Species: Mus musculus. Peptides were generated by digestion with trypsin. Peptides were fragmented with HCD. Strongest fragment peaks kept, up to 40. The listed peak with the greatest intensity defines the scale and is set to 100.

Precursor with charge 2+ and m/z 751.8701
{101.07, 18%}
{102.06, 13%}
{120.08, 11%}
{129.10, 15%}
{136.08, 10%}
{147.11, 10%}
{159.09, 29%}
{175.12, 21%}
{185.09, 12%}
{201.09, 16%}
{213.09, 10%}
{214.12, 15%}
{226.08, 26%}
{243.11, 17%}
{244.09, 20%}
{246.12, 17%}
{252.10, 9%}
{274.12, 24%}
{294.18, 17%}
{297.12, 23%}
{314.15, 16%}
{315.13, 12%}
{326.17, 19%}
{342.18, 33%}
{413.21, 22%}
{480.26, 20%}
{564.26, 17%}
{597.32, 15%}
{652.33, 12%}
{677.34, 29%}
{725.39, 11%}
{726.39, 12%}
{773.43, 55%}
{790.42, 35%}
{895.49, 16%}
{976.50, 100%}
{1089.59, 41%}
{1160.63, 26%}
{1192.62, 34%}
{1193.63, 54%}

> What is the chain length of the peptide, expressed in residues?
The peptide is 12 residues long.

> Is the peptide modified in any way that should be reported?
Yes. Modification list: oxidation on M4.

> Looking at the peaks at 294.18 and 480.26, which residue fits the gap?
For a gap of 186.08, the match is tryptophan (W), with residue mass 186.08.

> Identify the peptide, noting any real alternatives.
1. DPLM(ox)QEPPVWFK (very high)

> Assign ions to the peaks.
101.07 is imm Q, 102.06 is imm E, 120.08 is imm F, 129.10 is y1-H2O+, 147.11 is y1+, 159.09 is imm W, 185.09 is a2+, 213.09 is b2+, 294.18 is y2+, 326.17 is b3+, 480.26 is y3+, 773.43 is y6+

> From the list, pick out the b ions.
b2 and b3.

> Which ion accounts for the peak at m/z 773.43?
m/z 773.43: y6+, the last 6 residues (PPVWFK), charge 1+.

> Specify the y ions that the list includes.
y1, y2, y3 and y6.

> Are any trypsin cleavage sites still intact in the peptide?
Count: 0.